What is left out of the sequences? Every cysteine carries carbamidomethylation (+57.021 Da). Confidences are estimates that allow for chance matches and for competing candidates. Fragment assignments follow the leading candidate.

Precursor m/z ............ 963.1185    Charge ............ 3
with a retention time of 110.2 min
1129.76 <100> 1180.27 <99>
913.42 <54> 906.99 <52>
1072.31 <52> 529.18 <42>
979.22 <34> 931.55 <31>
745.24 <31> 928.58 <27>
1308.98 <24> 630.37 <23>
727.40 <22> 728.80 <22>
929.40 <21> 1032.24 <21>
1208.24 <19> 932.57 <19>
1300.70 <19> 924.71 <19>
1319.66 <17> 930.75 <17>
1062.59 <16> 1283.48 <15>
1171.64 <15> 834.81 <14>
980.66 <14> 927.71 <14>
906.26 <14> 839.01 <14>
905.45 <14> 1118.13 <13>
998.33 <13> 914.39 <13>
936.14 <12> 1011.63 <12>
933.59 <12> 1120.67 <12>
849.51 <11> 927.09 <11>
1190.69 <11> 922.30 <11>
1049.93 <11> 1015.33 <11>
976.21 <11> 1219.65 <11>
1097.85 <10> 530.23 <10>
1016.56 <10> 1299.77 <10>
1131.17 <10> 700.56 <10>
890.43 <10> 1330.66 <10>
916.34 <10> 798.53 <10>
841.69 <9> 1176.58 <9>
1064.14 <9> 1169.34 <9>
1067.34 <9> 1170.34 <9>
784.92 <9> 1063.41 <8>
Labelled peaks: b19++ 1129.76, b20++ 1180.27, b16++ 913.42, b18++ 1072.31, y4 529.18, b17++ 979.22, y7 931.55, y6 745.24, b8 928.58, b22++ 1308.98, y5 630.37, y6-H2O 727.40, y7 13C 932.57, y10 1319.66, y8 1062.59, y16++ 980.66, b15++ 849.51, y9 1190.69, y4 13C 530.23, b6 700.56, y22++ 1330.66, b14++ 784.92, y8 13C 1063.41
Putative peptide: NICLAKLDPDSLDIEQMWDTPCPR
Posterior probability: 99%
Close rivals: none close
Modified residues: only the fixed ones
Calculated mass: 2886.3350 Da
Share of listed intensity explained: 54%
Bonds covered: 11 of 23
Source protein: Olfactomedin-like protein 3 (OLFML3, Q25C36)
Residues: 282-305
Precursor neutral mass: 2886.334 Da

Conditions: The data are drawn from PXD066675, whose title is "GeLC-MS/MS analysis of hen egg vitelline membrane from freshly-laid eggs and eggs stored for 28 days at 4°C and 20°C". Taxonomy: Gallus gallus. Conditions of this sample: strain: Lohmann Tradition laying hens; material: egg vitelline membrane; time: 0 days (freshly laid); treatment: none (freshly laid). The peptides result from digestion with trypsin. The instrument used was LTQ Orbitrap Velos. Expect fragment mass errors of up to 0.5 m/z.